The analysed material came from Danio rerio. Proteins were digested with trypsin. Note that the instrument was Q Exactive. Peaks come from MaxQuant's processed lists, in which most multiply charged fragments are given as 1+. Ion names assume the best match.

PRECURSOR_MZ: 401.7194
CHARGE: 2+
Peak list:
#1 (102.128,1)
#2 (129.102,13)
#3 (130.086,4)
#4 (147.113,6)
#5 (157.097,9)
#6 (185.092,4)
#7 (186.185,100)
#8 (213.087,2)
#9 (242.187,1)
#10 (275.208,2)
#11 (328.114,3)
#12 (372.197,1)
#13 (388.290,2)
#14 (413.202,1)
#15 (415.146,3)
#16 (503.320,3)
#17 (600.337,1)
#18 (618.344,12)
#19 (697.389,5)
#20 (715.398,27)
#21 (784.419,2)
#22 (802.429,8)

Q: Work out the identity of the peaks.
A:
y1 +K	147.113
y2 +K	275.208
y3 +I	388.290
y4 +D	503.320
y5 +D	618.344
y6 +P	715.398
b2 +SP	185.092
b4 +DD	415.146
y1-H2O	129.102
y1-NH3	130.086
y5-H2O	600.337
y6-H2O	697.389
a2	157.097
prec	802.429
int(PDD)	328.114

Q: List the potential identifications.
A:
1) SPDDIKK (99%)

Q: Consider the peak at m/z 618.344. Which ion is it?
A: m/z 618.344 is identified as y5, representing the last 5 residues (DDIKK), charge 1+.

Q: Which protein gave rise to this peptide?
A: Parvalbumin-2 (pvalb2, Q9I8V0), residues 40 to 46; number of other genes with the same peptide: 3.

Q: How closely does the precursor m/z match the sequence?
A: The error is +1.3 ppm relative to the theoretical m/z of 401.7189.

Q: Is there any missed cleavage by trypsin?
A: missed=1; after K6.